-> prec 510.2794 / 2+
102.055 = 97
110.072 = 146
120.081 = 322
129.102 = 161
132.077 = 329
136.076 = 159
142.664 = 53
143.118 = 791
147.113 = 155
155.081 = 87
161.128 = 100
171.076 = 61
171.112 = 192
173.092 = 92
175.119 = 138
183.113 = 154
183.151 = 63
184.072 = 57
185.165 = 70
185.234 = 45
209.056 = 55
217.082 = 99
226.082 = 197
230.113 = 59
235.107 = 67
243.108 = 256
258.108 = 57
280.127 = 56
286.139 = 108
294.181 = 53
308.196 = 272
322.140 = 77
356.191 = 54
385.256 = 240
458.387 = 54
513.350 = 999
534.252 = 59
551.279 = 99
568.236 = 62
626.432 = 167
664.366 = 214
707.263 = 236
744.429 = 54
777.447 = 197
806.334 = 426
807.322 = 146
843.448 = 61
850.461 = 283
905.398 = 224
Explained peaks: immonium F at 120.08; b2 at 243.11; y5 at 664.37; y6 at 777.45; b2-NH3 at 226.08; y1-H2O at 129.10; y1 at 147.11; y4 at 551.28; y4-NH3 at 534.25; b3 at 356.19; y2 at 294.18
Sequence: NQLINE[Methyl]FK, strong
Modifications: methylation on E6 | Formula: C46H74N12O14 | Calculated monoisotopic mass: 1018.5447 Da | Intensity explained: 22% | Bond coverage: 5 of 7 | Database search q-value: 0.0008 | Protein's organism: Bacillus subtilis

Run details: The analysed material came from Bacillus subtilis subsp. subtilis str. 168. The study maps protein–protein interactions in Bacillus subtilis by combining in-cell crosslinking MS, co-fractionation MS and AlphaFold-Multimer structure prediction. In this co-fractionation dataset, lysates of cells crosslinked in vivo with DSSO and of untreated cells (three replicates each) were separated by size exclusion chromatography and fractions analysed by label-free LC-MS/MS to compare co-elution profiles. Experimental condition: strain: 168. Enzyme used for proteolysis: trypsin. Instrument: Q Exactive.